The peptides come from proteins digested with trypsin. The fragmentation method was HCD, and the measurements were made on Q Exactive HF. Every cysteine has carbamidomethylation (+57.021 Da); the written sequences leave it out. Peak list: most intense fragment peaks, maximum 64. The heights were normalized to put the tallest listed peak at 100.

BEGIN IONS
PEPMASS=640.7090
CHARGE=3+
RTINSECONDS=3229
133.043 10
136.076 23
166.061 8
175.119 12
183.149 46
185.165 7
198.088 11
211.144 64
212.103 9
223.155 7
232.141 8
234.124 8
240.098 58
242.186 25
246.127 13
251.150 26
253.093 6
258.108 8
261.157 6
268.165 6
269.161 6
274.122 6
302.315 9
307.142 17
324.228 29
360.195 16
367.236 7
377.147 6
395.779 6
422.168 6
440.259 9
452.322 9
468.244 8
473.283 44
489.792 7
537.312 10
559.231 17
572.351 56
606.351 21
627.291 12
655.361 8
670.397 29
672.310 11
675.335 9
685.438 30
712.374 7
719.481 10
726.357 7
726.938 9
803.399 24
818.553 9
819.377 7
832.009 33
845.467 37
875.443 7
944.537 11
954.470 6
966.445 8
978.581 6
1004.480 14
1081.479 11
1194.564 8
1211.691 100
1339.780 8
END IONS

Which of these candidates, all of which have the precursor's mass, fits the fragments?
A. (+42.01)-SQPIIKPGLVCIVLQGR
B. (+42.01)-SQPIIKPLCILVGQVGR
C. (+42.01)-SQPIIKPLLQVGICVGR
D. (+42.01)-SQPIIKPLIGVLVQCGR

Candidate A. A count of matched b and y ions gives 16 for A, 10 for B, 11 for C and 10 for D.

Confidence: very high
Identified fragments: 133.043 = imm(C(cam)), 175.119 = y1, 183.149 = int PI-CO, 211.144 = int PI, 232.141 = y2, 240.098 = b2-H2O, 242.186 = int IK, 246.127 = int CI-CO, 258.108 = b2, 268.165 = int PGL, 274.122 = int CI, 324.228 = int PII, 360.195 = y3, 367.236 = int PGLV, 452.322 = int PIIK, 468.244 = b4, 473.283 = y4, 572.351 = y5, 606.351 = y11(2+), 670.397 = y12(2+), 685.438 = y6, 726.938 = y13(2+), 832.009 = y15(2+), 845.467 = y7, 944.537 = y8, 1211.691 = y11, 1339.780 = y12
Apparently also in the isolation window: LHSAM(+15.99)AVLDFFLHDCK (3+, m/z 640.64): 251.150 = b2, 307.142 = y2, 422.168 = y3, 559.231 = y4, 627.291 = b6, 672.310 = y5, 726.357 = b7, 819.377 = y6, 954.470 = b9, 966.445 = y7, 1081.479 = y8, 1194.564 = y9